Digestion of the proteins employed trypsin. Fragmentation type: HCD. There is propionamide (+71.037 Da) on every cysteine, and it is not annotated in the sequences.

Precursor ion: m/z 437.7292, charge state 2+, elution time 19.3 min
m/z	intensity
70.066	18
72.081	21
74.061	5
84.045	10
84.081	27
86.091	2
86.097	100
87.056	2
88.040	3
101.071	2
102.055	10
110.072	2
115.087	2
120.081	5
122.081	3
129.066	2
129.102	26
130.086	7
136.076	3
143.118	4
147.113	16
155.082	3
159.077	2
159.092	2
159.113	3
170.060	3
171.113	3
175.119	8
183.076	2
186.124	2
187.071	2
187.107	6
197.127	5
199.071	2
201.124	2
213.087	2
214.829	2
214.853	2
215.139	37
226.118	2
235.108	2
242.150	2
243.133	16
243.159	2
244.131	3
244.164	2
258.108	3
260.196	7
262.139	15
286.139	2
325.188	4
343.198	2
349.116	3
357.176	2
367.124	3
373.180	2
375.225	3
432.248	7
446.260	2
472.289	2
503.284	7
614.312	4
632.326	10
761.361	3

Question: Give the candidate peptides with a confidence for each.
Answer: LEEQIN[Deamidated]K 99%

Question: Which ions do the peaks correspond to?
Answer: imm. L/I (86.10), a_2 (215.14), imm. K-NH3 (84.08), y_1-H2O (129.10), y_1 (147.11), b_2 (243.13), y_2 (262.14), y_5 (632.33), imm. E (102.06), imm. E-H2O (84.05), y_1-NH3 (130.09), y_4 (503.28), y_5-H2O (614.31), y_2-H2O (244.13), y_3 (375.23), EQ internal (258.11), y_6 (761.36), QI internal (242.15), QIN[Deamidated] internal (357.18), imm. Q (101.07)